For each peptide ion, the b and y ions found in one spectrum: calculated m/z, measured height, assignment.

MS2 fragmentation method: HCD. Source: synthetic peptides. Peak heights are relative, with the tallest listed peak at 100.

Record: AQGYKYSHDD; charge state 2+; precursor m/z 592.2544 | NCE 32
```text
(200.1030,67) b2
(249.0717,19) y2
(257.1244,25) b3
(386.1306,28) y3
(473.1627,26) y4
(492.7065,20) y8++
(525.7356,28) b9++
(636.2260,38) y5
(764.3210,33) y6
(984.4058,100) y8
```

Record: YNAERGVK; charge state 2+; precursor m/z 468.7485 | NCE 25
```text
(147.1128,42) y1
(278.1135,40) b2
(387.2169,34) y7++
(459.3038,11) y4
(588.3464,11) y5
(659.3835,100) y6
(773.4265,28) y7
(790.3842,49) b7
```

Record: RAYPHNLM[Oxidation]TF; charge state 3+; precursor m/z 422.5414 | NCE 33
```text
(166.0863,42) y1
(228.1455,5) b2
(267.1339,7) y2
(313.1639,35) b5++
(370.1854,100) b6++
(391.2088,23) b3
(426.7274,33) b7++
(488.2616,10) b4
(500.2451,6) b8++
(625.3205,15) b5
(739.3634,5) b6
```

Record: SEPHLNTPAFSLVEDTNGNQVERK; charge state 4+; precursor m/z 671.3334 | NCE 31
```text
(147.1128,6) y1
(217.0819,14) b2
(303.2139,14) y2
(390.1878,2) b7++
(415.7276,3) y7++
(432.2565,9) y3
(438.7141,5) b8++
(451.1936,5) b4
(472.7491,5) y8++
(474.2327,12) b9++
(523.2729,21) y9++
(531.3250,7) y4
(547.7669,4) b10++
(564.2776,12) b5
(580.7864,26) y10++
(591.2829,8) b11++
(635.3218,7) y17+++
(645.3077,64) y11++
(659.3835,5) y5
(678.3206,12) b6
(694.8419,100) y12++
(751.3839,38) y13++
(773.4265,5) y6
(779.3682,28) b7
(790.3997,3) y21+++
(794.8999,49) y14++
(822.7505,2) y22+++
(830.4479,14) y7
(868.4341,28) y15++
(903.9527,10) y16++
(944.4908,12) y8
(947.4581,32) b9
(952.4791,10) y17++
(1045.5385,10) y9
(1094.5265,5) b10
(1116.5664,2) y20++
(1160.5654,11) y10
(1181.5586,5) b11
(1289.6080,15) y11
(1294.6426,1) b12
(1388.6764,3) y12
(1501.7605,2) y13
```

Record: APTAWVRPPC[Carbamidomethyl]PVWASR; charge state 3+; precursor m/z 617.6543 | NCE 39
```text
(169.0972,38) b2
(175.1190,43) y1
(262.1510,6) y2
(270.1448,26) b3
(333.1881,9) y3
(341.1819,7) b4
(438.2133,2) y7++
(486.7396,2) y8++
(519.2674,22) y4
(527.2612,2) b5
(535.2660,32) y9++
(613.3166,20) y10++
(618.3358,23) y5
(626.3297,2) b6
(662.8508,45) y11++
(715.3886,33) y6
(755.8904,76) y12++
(782.4308,3) b7
(791.4090,93) y13++
(841.9329,100) y14++
(875.4193,5) y7
(890.4592,6) y15++
(972.4720,12) y8
(1069.5248,88) y9
```

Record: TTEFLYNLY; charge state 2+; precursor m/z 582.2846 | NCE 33
```text
(182.0812,100) y1
(203.1026,13) b2
(295.1652,22) y2
(332.1452,15) b3
(479.2137,15) b4
(592.2977,23) b5
(755.3610,8) b6
(869.4039,10) b7
```

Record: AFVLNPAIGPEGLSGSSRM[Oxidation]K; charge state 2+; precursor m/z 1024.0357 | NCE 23
```text
(318.1812,60) b3
(431.2653,17) b4
(545.3082,49) b5
(713.3981,11) b7
(751.8852,85) y15++
(808.9067,53) y16++
(826.4822,56) b8
(865.4487,37) y17++
(883.5036,13) b9
(938.4724,10) y9
(950.9829,11) b19++
(1164.5677,34) y11
(1221.5892,100) y12
(1334.6732,11) y13
(1502.7632,55) y15
```

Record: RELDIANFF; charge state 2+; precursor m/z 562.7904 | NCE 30
```text
(166.0863,20) y1
(257.6346,1) b4++
(286.1510,1) b2
(313.1547,27) y2
(349.6952,4) b6++
(399.2350,3) b3
(406.7167,1) b7++
(427.1976,1) y3
(480.2509,7) b8++
(498.2347,1) y4
(514.2620,34) b4
(611.3188,1) y5
(627.3461,47) b5
(698.3832,37) b6
(812.4261,100) b7
(959.4945,12) b8
```

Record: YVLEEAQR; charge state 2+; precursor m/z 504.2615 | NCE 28
```text
(175.1190,3) y1
(263.1390,27) b2
(303.1775,1) y2
(373.1956,4) y6++
(374.2146,7) y3
(376.2231,2) b3
(422.7298,1) y7++
(503.2572,17) y4
(505.2657,1) b4
(632.2998,29) y5
(745.3839,100) y6
(844.4523,8) y7
```